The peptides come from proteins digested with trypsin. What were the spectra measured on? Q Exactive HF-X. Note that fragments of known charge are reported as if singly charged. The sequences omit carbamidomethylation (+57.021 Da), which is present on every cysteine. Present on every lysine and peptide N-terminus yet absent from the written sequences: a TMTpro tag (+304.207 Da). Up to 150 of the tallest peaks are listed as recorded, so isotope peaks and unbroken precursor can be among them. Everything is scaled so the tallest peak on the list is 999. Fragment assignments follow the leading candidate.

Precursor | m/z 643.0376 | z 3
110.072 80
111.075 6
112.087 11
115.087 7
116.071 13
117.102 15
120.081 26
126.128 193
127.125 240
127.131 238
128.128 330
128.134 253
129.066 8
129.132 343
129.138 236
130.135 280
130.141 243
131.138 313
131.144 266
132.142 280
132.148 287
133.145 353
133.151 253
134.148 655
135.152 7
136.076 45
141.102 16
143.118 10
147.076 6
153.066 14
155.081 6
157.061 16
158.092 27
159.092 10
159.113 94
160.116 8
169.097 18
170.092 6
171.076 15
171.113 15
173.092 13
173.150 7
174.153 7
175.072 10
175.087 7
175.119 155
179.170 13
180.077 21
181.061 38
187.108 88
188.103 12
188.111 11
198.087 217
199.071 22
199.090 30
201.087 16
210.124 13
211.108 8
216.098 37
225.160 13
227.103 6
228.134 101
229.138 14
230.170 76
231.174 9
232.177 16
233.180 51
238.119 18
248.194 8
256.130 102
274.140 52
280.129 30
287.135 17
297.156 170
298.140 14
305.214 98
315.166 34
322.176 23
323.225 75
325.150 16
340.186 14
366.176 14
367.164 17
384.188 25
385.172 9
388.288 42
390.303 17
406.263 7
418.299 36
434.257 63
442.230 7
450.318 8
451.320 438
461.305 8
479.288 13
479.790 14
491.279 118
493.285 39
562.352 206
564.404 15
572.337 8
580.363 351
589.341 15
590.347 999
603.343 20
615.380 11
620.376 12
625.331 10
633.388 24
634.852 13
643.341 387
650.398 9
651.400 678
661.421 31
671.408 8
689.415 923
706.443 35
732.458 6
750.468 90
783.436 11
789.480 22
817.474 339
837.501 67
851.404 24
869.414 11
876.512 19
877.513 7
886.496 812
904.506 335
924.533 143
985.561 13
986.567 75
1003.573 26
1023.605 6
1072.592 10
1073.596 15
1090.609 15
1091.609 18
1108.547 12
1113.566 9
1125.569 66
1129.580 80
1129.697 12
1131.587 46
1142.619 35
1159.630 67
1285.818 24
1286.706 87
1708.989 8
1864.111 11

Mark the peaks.
ion	m/z
y1 +K	451.320
y2 +E	580.363
y3 +A	651.400
y4 +V	750.468
y5 +S	837.501
y6 +S	924.533
y7 +V	1023.605
b1 +E	434.257
b2 +G	491.279
b3 +V	590.347
b4 +V	689.415
b5 +Q	817.474
b6 +S	904.506
b7 +V	1003.573
b8 +S	1090.609
y3-H2O	633.388
y4-H2O	732.458
b3-H2O	572.337
b4-H2O	671.408
b6-H2O	886.496
b7-H2O	985.561
b8-H2O	1072.592
b9-H2O	1159.630
a1	406.263
a3	562.352
a4	661.421
a5	789.480
a6	876.512
internal VA-CO	143.118
internal SS-CO	147.076
internal SS-H2O	157.061
internal SV-CO	159.113
internal SV-H2O	169.097
internal VA	171.113
internal AE-CO	173.092
internal SS	175.072
internal SV	187.108
internal QS-CO	188.103
internal QS-H2O	198.087
internal AE	201.087
internal QS	216.098
internal VQ	228.134
internal SVS-H2O	256.130
internal SVS	274.140
internal VQS-H2O	297.156
internal VQS	315.166
cleaved tag	305.214
tag reporter	126.128
tag reporter	127.125
tag reporter	127.131
tag reporter	128.128
tag reporter	128.134
tag reporter	129.132
tag reporter	129.138
tag reporter	130.135
tag reporter	130.141
tag reporter	131.138
tag reporter	131.144
tag reporter	132.142
tag reporter	132.148
tag reporter	133.145
tag reporter	133.151
tag reporter	134.148
tag reporter	135.152
internal SV-CO iso1	160.116
internal SV iso1	188.111
internal QS-H2O iso1	199.090
internal VQ iso1	229.138
a6 iso1	877.513
b8 iso1	1091.609

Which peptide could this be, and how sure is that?
1) EGVVQSVSSVAEK	99%

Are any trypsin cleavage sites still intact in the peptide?
No site was missed.

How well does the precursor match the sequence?
The error is -0.5 ppm relative to the theoretical m/z of 643.0379.

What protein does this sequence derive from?
Gamma-synuclein (SNCG, A0A9F2WD05), residues 46 to 58.